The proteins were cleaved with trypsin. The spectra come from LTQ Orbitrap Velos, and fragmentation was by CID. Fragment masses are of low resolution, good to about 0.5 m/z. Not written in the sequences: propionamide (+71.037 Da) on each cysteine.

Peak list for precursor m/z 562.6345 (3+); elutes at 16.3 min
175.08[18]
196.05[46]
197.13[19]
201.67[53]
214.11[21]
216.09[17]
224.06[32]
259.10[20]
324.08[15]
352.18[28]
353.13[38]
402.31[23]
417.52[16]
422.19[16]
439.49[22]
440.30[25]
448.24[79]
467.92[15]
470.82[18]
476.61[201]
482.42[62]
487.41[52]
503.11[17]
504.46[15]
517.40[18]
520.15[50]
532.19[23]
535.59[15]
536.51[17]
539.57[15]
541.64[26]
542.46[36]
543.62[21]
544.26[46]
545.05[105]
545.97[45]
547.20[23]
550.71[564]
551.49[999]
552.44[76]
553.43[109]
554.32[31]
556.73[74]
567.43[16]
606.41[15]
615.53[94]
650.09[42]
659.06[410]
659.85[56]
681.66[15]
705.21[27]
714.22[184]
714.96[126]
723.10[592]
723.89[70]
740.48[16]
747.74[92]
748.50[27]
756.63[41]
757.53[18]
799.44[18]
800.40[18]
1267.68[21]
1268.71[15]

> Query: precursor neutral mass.
1684.882 Da, the result of (m/z minus 1.00728) times 3.

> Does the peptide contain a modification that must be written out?
No, there is none to report.

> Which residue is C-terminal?
It is arginine (R).

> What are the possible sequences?
QIQSKPGLSTEDARR (confident, 99%)

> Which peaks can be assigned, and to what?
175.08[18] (unassigned)
196.05[46] (unassigned)
197.13[19] (unassigned)
201.67[53] (y(3)++)
214.11[21] (a(2)+)
216.09[17] (unassigned)
224.06[32] (b(2)-H2O+)
259.10[20] (unassigned)
324.08[15] (unassigned)
352.18[28] (b(3)-H2O+)
353.13[38] (b(3)-NH3+)
402.31[23] (y(3)+)
417.52[16] (unassigned)
422.19[16] (unassigned)
439.49[22] (unassigned)
440.30[25] (b(4)-NH3+)
448.24[79] (unassigned)
467.92[15] (unassigned)
470.82[18] (unassigned)
476.61[201] (y(13)-H2O+++ or y(13)-NH3+++)
482.42[62] (y(13)+++)
487.41[52] (unassigned)
503.11[17] (unassigned)
504.46[15] (unassigned)
517.40[18] (unassigned)
520.15[50] (y(14)+++)
532.19[23] (unassigned)
535.59[15] (unassigned)
536.51[17] (unassigned)
539.57[15] (unassigned)
541.64[26] (unassigned)
542.46[36] (y(10)-H2O++)
543.62[21] (unassigned)
544.26[46] (unassigned)
545.05[105] (unassigned)
545.97[45] (unassigned)
547.20[23] (unassigned)
550.71[564] (unassigned)
551.49[999] (y(10)++)
552.44[76] (unassigned)
553.43[109] (unassigned)
554.32[31] (unassigned)
556.73[74] (prec-H2O+++)
567.43[16] (unassigned)
606.41[15] (unassigned)
615.53[94] (y(11)++)
650.09[42] (unassigned)
659.06[410] (y(12)++)
659.85[56] (unassigned)
681.66[15] (unassigned)
705.21[27] (unassigned)
714.22[184] (y(13)-H2O++ or y(13)-NH3++)
714.96[126] (unassigned)
723.10[592] (y(13)++)
723.89[70] (unassigned)
740.48[16] (unassigned)
747.74[92] (b(14)-H2O++ or b(14)-NH3++)
748.50[27] (unassigned)
756.63[41] (b(14)++)
757.53[18] (unassigned)
799.44[18] (unassigned)
800.40[18] (unassigned)
1267.68[21] (b(12)-NH3+)
1268.71[15] (b(12)-NH3+ iso1)

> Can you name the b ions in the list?
b14.